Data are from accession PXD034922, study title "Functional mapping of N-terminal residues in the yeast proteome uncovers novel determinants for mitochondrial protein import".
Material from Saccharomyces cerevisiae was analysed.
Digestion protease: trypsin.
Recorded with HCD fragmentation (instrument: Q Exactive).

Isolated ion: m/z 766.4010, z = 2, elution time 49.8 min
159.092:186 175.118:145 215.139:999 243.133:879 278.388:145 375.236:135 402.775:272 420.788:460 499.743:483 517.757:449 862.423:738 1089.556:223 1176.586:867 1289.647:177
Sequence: ELISNIEQTESLR
Conf.: 0.99
Alternatives: none
PTMs: none
Molecular formula: C64H110N18O25
Theoretical neutral mass: 1530.7890 Da
Mass error: -1.0 ppm
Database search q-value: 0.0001
Protein's organism: Saccharomyces cerevisiae
Precursor neutral mass: 1530.787 Da
Order taken from the database: E1-L2, N5-I6, E7-E10, S11-L12
Interpreted peaks: 175.118 [y1], 375.236 [y3], 862.423 [y7], 1089.556 [y9], 1176.586 [y10], 1289.647 [y11], 243.133 [b2], 215.139 [a2]